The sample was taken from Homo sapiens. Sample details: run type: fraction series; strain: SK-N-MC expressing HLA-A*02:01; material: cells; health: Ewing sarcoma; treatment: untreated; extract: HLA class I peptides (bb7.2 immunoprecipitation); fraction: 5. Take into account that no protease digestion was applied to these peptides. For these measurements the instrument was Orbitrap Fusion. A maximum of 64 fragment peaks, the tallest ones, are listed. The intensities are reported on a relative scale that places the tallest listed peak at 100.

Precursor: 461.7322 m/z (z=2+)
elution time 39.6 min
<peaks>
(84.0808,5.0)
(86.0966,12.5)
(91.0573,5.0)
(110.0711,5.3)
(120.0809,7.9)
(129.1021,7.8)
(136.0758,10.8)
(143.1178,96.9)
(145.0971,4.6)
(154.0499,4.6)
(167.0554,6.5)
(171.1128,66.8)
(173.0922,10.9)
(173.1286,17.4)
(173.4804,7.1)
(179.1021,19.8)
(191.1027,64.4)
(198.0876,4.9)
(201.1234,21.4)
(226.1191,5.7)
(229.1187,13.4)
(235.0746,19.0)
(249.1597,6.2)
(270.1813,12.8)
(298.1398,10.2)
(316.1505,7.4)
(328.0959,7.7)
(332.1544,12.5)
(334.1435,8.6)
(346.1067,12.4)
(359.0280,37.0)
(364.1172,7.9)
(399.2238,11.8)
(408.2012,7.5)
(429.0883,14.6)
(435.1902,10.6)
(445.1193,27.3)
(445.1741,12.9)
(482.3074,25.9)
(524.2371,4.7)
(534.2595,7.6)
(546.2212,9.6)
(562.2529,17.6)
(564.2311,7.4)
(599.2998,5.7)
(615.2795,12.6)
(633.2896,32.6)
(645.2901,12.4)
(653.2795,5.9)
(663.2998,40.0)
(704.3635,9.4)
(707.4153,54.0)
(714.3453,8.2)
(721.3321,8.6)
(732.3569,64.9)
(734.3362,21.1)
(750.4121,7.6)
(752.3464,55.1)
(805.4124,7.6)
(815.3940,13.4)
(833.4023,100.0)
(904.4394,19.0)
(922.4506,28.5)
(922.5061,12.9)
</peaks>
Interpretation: AVVESM[Oxidation]VTA - 99%
Modified residues: oxidation on M6 | Calculated mass: 921.4477 Da | Share of listed intensity explained: 62% | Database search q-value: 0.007 | Taxon: Homo sapiens
Peak identities: 143.12 -> a2+ | 171.11 -> b2+ | 173.09 -> y2-H2O+ | 173.13 -> internal VT-CO | 191.10 -> y2+ | 201.12 -> internal VT | 229.12 -> internal VE | 235.07 -> internal SM[Oxidation] | 270.18 -> b3+ | 298.14 -> internal VES-H2O | 316.15 -> internal VES | 334.14 -> internal SM[Oxidation]V | 346.11 -> internal ESM[Oxidation]-H2O | 364.12 -> internal ESM[Oxidation] | 399.22 -> b4+ | 435.19 -> internal SM[Oxidation]VT | 524.24 -> y5+ | 615.28 -> b6-H2O+ | 633.29 -> b6+ | 653.28 -> y6+ | 704.36 -> a7+ | 714.35 -> b7-H2O+ | 732.36 -> b7+ | 734.34 -> y7-H2O+ | 752.35 -> y7+ | 805.41 -> a8+ | 815.39 -> b8-H2O+ | 833.40 -> b8+ | 922.45 -> precursor+